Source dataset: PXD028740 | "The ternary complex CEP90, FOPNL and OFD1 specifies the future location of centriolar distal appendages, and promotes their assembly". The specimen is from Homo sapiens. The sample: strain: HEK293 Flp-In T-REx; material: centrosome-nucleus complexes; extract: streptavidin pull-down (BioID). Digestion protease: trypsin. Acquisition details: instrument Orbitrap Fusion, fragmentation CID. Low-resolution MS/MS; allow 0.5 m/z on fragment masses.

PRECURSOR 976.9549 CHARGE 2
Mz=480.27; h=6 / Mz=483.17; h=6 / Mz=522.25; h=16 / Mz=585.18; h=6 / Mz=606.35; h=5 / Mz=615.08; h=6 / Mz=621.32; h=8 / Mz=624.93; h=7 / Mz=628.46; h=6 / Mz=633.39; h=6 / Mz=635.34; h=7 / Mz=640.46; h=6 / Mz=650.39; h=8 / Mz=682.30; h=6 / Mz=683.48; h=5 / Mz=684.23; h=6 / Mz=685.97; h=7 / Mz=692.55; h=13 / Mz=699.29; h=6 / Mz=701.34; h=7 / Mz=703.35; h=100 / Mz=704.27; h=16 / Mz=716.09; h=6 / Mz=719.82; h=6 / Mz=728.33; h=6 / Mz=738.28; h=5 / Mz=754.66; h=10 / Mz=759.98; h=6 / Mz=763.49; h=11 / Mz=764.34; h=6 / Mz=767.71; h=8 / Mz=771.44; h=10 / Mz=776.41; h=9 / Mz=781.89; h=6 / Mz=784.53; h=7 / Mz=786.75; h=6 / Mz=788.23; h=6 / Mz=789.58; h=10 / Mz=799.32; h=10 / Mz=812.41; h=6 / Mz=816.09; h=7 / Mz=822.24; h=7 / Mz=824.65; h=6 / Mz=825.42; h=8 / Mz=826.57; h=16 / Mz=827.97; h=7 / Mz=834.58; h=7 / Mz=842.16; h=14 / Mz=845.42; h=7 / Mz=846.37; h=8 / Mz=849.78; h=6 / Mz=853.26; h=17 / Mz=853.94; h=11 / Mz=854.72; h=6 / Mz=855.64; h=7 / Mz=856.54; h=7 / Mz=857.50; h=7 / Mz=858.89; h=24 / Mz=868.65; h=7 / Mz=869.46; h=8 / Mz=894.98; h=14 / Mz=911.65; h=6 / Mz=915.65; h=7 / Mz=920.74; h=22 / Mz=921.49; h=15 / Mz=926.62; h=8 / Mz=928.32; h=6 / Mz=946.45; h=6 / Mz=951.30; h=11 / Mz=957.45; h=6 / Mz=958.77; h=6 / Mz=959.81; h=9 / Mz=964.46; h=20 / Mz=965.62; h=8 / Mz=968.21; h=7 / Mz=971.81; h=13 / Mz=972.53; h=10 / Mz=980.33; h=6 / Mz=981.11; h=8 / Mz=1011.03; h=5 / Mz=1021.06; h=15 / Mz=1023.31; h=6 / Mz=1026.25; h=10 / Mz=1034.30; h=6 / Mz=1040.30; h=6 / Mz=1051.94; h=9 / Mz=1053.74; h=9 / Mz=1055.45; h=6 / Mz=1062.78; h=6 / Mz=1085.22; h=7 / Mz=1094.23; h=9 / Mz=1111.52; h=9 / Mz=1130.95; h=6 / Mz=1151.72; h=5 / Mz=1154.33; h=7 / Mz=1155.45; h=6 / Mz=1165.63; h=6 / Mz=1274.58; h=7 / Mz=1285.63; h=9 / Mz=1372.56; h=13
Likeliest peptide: TFGGFASSSFGEQKPTGTF
Conf.: 0.99
Lower-ranked matches: none found
Calculated monoisotopic mass: 1951.8952 Da | Cleavages seen: 6 of 18 | Protein: Nuclear pore complex protein Nup214 (NUP214, P35658) | Residues: 1929-1947 | Organism: Homo sapiens | Observed mass: 1951.895 Da | Termini: one end was not made by the enzyme | Residues the ladder does not order: T1-A6, G11-Q13, P15-F19
Fragment matches: [(522.25, "y(5)"), (650.39, "y(6)"), (964.46, "y(9)"), (1111.52, "y(10)"), (1285.63, "y(12)"), (1372.56, "y(13)"), (842.16, "b(9)"), (946.45, "y(9)-H2O"), (965.62, "y(9) iso1")]